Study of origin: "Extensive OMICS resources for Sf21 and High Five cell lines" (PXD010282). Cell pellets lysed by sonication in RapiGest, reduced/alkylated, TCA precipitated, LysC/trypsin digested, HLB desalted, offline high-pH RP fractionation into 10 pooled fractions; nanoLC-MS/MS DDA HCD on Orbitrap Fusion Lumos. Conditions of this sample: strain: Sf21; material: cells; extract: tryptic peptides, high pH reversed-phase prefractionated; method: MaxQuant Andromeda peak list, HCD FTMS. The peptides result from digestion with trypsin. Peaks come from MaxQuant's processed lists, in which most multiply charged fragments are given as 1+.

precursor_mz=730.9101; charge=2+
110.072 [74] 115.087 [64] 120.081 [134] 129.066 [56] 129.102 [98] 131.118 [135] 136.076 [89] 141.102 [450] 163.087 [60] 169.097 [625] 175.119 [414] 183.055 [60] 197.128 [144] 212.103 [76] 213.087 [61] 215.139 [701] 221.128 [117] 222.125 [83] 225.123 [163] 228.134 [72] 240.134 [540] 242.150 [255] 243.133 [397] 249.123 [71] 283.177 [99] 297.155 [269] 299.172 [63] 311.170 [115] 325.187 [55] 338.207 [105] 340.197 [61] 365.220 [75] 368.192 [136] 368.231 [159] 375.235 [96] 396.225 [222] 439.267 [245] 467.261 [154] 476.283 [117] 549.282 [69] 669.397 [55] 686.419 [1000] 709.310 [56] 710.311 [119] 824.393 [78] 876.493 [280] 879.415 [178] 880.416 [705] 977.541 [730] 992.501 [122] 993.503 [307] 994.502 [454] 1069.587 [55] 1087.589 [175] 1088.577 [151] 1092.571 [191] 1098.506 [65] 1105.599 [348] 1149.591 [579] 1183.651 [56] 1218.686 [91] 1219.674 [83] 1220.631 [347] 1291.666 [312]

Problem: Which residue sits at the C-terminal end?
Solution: R (arginine).

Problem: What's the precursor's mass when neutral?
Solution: 1459.806 Da, found by subtracting 1.00728 from the m/z and multiplying the difference by 2.

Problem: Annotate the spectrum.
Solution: 175.12 = y1 +R | 375.24 = y3 +TV | 476.28 = y4 +T | 686.42 = y6 +PL | 876.49 = y7 +W[+3.9949] | 977.54 = y8 +T | 1105.60 = y9 +Q | 1218.69 = y10 +L | 243.13 = b2 +EI | 669.40 = y6-NH3 | 1087.59 = y9-H2O | 1088.58 = y9-NH3 | 225.12 = b2-H2O | 338.21 = b3-H2O | 215.14 = a2

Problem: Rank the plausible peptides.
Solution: EILQTW[+3.9949]PLTTVR [strong]

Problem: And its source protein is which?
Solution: Talin-1 (LOC118280010, A0A9R0F135, Spodoptera frugiperda), residues 356 to 367; number of other genes with the same peptide: 2.

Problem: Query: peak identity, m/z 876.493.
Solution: Peak m/z 876.493 -> y7: the last 7 residues (WPLTTVR), charge 1+.